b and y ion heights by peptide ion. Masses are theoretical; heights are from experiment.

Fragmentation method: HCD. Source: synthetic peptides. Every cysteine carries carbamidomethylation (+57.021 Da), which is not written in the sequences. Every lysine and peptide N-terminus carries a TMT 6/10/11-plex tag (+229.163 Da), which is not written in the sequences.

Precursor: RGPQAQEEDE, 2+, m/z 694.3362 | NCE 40
148.060 Th / 42 y1
263.087 Th / 51 y2
370.224 Th / 32 b5^2+
386.271 Th / 24 b1
434.254 Th / 100 b6^2+
498.775 Th / 67 b7^2+
540.346 Th / 22 b3
563.296 Th / 37 b8^2+
620.810 Th / 97 b9^2+
668.404 Th / 11 b4
739.441 Th / 21 b5
867.500 Th / 27 b6
996.542 Th / 16 b7

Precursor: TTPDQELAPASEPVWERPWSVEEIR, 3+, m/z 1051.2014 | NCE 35
175.119 Th / 62 y1
288.203 Th / 100 y2
331.218 Th / 53 b1
417.246 Th / 21 y3
432.266 Th / 59 b2
508.264 Th / 3 y8^2+
586.315 Th / 21 y9^2+
644.345 Th / 79 b4
645.357 Th / 15 y5
732.389 Th / 12 y6
743.875 Th / 6 y11^2+
772.404 Th / 24 b5
841.936 Th / 79 y13^2+
901.446 Th / 68 b6
918.468 Th / 6 y7
949.973 Th / 6 y15^2+
1014.531 Th / 44 b7
1015.521 Th / 76 y8
1034.018 Th / 44 y17^2+
1069.042 Th / 6 b17^2+
1069.537 Th / 21 y18^2+
1085.568 Th / 71 b8
1126.079 Th / 24 y19^2+
1171.622 Th / 9 y9
1190.600 Th / 9 y20^2+
1253.657 Th / 6 b10
1254.630 Th / 59 y21^2+
1303.658 Th / 6 b21^2+
1312.143 Th / 9 y22^2+
1360.669 Th / 47 y23^2+
1411.193 Th / 9 y24^2+
1432.701 Th / 12 b23^2+
1469.732 Th / 32 b12
1489.243 Th / 9 b24^2+
1665.853 Th / 26 b14

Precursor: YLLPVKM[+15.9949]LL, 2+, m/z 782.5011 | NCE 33
392.221 Th / 3 y3
393.234 Th / 49 b1
473.304 Th / 7 y6^2+
506.318 Th / 66 b2
586.388 Th / 3 y8^2+
586.894 Th / 31 b6^2+
619.402 Th / 100 b3
660.412 Th / 24 b7^2+
716.454 Th / 8 b4
716.954 Th / 16 b8^2+
749.479 Th / 7 y4
815.523 Th / 9 b5
945.600 Th / 64 y6
1058.684 Th / 16 y7
1171.769 Th / 12 y8
1172.781 Th / 7 b6